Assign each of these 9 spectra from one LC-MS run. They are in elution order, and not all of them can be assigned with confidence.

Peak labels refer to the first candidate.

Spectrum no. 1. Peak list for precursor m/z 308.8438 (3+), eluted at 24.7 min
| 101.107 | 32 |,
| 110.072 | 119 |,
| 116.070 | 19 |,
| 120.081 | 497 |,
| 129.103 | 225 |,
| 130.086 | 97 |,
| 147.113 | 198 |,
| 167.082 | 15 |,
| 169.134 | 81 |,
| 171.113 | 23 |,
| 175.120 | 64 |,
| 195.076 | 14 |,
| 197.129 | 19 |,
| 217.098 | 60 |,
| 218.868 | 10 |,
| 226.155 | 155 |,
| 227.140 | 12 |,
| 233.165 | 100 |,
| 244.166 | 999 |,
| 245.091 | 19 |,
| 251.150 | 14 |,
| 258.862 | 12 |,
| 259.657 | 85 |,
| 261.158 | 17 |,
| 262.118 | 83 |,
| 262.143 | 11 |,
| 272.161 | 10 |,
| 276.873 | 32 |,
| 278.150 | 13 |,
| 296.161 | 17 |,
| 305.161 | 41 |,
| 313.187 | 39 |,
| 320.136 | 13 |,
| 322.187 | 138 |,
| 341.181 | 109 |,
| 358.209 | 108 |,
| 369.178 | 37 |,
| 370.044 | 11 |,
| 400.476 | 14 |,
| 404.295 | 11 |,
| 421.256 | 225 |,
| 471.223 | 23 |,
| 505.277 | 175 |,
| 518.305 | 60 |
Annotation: no ion series assigned
Top candidate: not identified

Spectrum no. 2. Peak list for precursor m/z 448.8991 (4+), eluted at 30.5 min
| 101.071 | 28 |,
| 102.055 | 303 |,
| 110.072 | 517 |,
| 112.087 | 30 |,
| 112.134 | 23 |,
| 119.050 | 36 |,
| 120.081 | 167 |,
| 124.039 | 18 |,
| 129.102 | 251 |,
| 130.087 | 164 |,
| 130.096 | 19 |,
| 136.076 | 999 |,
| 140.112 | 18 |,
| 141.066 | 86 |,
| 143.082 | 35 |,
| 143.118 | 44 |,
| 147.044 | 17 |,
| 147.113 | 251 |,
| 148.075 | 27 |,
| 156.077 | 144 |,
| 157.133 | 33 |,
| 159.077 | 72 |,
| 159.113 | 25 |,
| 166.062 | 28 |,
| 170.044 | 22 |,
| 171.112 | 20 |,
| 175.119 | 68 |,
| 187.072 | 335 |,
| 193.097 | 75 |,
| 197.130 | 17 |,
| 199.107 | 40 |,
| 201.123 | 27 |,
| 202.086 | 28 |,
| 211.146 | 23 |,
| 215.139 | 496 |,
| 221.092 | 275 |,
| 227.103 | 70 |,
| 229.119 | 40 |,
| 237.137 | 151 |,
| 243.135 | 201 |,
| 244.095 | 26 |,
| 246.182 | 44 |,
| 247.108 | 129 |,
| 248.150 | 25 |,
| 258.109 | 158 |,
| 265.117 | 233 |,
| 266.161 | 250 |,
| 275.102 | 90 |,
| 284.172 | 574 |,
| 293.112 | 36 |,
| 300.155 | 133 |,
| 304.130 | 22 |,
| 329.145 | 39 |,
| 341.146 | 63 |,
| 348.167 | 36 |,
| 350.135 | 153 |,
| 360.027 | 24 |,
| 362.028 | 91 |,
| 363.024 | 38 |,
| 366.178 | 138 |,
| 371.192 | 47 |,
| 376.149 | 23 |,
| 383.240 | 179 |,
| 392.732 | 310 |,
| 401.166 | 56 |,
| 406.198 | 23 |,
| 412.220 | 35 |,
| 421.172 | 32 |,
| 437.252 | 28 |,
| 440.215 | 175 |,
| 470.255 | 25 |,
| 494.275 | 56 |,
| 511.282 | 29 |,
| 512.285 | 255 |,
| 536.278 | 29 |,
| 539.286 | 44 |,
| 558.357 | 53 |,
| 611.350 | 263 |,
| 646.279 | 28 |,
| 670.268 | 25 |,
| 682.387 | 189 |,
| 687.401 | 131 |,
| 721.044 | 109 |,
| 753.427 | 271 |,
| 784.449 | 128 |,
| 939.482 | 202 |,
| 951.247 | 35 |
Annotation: no ion series assigned
Top candidate: unassigned
Part of the spectrum fits: LEYGEAAVEVHK/3 at m/z 448.90, with 147.113 = y1+; 243.135 = b2+; 284.172 = y2+; 383.240 = y3+; 406.198 = b3+; 512.285 = y4+; 611.350 = y5+; 682.387 = y6+; 753.427 = y7+

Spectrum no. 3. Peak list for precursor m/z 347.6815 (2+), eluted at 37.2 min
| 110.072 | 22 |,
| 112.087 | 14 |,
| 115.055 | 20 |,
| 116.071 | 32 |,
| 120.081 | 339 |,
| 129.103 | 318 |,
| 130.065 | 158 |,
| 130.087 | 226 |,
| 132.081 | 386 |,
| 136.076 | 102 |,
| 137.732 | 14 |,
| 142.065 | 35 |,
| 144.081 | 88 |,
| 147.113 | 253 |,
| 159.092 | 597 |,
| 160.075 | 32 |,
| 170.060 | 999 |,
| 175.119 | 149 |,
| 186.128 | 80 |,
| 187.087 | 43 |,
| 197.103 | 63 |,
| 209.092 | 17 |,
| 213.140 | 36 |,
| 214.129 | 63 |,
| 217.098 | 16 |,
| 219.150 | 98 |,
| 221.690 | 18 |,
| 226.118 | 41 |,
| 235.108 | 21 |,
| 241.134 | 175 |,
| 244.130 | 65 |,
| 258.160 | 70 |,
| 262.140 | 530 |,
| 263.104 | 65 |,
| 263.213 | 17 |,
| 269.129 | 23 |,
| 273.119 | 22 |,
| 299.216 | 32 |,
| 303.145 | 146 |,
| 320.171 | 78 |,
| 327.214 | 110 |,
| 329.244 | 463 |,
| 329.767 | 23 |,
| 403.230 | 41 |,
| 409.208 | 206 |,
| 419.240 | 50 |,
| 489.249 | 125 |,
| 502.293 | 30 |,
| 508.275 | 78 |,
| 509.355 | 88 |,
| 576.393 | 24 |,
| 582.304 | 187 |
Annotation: no ion series assigned
Top candidate: unidentified

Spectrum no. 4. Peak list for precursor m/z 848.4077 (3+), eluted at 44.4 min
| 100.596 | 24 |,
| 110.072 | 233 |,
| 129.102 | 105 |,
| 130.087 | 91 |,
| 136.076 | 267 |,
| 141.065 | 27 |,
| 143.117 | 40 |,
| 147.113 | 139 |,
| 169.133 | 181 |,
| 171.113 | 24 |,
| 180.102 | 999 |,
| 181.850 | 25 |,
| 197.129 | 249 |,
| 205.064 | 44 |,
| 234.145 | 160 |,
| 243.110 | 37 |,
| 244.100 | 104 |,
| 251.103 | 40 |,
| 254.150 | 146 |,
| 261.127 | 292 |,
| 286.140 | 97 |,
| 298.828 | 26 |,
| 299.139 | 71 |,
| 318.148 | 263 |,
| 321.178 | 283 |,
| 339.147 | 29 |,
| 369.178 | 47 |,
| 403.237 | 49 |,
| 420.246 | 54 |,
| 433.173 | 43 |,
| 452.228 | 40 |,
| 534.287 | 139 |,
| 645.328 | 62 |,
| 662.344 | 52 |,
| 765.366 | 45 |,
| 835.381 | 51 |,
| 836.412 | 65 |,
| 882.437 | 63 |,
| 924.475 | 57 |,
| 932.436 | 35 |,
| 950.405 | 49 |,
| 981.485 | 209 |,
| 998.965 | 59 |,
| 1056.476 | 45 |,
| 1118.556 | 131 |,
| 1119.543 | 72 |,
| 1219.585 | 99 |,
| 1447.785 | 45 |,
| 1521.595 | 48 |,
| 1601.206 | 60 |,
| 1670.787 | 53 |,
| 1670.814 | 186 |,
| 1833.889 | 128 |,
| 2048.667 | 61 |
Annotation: no ion series assigned
Top candidate: no reliable match
Part of the spectrum fits: LM[Oxidation]GLDYYSGGHLTHGYVQNVSSK/3 at m/z 848.07, with 147.113 = y1+; 234.145 = y2+; 261.127 = b2+; 318.148 = b3+; 321.178 = y3+; 420.246 = y4+; 534.287 = y5+; 662.344 = y6+; 924.475 = y8+; 1118.556 = y10+; 1670.814 = y16+; 1833.889 = y17+

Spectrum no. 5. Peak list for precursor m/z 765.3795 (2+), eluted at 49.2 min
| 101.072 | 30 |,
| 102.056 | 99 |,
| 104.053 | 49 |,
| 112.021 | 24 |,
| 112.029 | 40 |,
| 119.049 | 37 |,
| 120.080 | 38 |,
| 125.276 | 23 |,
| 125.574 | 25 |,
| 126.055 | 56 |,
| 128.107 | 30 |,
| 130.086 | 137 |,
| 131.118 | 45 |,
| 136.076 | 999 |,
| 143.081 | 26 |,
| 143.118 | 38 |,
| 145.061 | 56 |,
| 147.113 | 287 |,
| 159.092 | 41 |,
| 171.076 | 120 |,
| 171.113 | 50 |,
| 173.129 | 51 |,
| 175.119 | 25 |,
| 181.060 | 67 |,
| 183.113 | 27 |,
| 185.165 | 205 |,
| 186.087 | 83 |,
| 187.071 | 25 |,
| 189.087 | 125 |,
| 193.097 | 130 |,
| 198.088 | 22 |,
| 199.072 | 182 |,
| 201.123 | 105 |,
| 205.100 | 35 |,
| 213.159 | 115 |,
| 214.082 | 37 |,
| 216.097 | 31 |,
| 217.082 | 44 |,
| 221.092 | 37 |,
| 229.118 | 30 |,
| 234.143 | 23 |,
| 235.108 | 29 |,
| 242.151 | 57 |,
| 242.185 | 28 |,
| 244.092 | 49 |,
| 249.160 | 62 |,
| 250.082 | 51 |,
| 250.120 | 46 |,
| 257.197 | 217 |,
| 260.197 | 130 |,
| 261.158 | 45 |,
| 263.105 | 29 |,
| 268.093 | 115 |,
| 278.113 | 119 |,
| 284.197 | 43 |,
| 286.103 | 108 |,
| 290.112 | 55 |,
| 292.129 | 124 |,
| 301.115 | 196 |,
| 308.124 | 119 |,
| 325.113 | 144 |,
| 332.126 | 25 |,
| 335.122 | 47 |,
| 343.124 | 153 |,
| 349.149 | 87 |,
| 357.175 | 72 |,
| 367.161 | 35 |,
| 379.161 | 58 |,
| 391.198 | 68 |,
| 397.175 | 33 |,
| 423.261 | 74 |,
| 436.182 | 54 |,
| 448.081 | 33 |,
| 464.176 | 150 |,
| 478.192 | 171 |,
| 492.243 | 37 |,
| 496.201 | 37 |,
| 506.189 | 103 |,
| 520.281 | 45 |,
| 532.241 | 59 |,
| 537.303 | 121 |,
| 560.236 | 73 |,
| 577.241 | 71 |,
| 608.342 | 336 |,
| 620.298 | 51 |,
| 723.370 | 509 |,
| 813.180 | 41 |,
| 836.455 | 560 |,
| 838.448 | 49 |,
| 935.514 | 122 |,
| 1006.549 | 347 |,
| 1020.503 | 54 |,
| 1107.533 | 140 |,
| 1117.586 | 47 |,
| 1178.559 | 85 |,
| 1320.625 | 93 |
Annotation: no ion series assigned
Top candidate: no confident match

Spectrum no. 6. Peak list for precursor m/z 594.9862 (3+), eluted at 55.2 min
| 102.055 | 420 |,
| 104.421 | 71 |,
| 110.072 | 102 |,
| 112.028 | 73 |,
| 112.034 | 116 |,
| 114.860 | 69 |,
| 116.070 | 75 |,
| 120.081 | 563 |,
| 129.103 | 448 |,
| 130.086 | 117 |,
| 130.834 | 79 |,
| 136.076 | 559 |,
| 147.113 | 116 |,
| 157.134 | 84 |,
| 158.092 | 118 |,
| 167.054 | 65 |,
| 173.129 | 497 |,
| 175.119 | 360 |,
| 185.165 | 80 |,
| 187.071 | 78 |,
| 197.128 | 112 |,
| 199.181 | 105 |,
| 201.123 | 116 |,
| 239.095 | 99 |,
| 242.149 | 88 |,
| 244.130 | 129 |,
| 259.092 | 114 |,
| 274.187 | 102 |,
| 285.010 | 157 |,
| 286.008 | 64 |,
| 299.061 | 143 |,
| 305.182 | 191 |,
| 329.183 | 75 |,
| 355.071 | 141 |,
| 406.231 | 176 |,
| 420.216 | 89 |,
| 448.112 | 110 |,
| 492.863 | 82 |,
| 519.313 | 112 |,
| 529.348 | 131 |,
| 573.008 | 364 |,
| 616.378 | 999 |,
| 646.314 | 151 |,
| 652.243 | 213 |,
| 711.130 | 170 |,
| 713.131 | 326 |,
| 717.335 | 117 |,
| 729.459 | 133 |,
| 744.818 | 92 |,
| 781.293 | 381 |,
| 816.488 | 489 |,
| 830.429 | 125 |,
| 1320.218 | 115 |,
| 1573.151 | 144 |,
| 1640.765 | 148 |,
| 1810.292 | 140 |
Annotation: 102.055 = immonium E; 120.081 = immonium F; 136.076 = immonium Y; 158.092 = y1-NH3+; 175.119 = y1+; 244.130 = b2+; 329.183 = internal SLQ; 529.348 = y4+; 616.378 = y5+; 729.459 = y6+; 816.488 = y7+
Top candidate: DKYQFEGVSLSLQIR - very likely
Elemental formula: C80H127N21O25
Precursor error: +3.1 ppm
Matched intensity: 38%
Residues whose order the peaks leave open: D1-K2, Y3-V8, L12-I14

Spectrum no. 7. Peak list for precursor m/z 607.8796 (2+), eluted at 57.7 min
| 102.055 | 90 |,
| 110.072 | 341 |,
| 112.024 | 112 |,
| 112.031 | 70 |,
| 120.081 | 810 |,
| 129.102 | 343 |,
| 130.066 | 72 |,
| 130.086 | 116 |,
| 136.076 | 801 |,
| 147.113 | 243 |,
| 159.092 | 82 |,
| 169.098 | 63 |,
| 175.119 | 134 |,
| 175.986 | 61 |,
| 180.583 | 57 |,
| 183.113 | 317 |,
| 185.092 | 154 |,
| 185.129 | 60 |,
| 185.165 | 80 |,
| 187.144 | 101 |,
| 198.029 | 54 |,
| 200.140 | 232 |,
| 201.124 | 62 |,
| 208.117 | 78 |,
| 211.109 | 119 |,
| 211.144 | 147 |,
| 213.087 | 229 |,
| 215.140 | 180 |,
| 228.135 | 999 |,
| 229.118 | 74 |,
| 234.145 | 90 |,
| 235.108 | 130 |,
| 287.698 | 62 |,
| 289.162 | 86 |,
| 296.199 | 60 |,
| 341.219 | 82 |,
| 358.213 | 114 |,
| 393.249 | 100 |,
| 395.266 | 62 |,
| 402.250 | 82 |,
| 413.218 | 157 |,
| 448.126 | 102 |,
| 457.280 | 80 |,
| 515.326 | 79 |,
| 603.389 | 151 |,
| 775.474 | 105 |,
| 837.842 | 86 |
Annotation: no ion series assigned
Top candidate: none found

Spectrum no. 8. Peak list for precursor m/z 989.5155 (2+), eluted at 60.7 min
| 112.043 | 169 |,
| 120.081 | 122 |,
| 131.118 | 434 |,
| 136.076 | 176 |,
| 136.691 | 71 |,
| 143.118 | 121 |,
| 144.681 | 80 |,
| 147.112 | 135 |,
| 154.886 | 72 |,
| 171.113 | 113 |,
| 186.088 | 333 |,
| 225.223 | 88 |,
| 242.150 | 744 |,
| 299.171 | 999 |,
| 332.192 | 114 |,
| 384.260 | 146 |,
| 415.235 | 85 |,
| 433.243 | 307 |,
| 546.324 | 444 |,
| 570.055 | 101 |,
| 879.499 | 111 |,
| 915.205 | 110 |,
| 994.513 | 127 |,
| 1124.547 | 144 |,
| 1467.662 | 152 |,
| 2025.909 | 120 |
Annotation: no ion series assigned
Top candidate: not identified

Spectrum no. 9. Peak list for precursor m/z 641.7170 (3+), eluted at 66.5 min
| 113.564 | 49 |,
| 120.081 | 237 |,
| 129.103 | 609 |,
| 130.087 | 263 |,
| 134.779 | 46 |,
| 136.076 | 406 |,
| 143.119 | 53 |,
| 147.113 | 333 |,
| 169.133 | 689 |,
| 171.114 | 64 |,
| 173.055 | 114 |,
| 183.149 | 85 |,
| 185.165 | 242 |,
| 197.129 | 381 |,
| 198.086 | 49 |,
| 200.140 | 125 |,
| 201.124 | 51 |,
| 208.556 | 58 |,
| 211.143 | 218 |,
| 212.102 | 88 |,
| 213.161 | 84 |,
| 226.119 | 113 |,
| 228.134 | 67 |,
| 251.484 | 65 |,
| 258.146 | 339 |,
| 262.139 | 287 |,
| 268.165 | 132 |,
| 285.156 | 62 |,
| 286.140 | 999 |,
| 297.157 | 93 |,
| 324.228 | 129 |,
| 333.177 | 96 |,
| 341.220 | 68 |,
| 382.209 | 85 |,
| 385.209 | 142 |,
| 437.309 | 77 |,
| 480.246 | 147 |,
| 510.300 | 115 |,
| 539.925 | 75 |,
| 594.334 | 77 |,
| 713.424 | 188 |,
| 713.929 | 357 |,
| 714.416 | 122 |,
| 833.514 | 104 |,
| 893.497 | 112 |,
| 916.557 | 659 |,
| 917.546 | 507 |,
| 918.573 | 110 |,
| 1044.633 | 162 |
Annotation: no ion series assigned
Top candidate: no confident match

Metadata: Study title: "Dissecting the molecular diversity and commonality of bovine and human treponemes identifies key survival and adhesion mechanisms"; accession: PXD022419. Experimental condition: organism: Treponema pedis; material: cell pellet. Cleaved with trypsin. Instrument of acquisition: Q Exactive.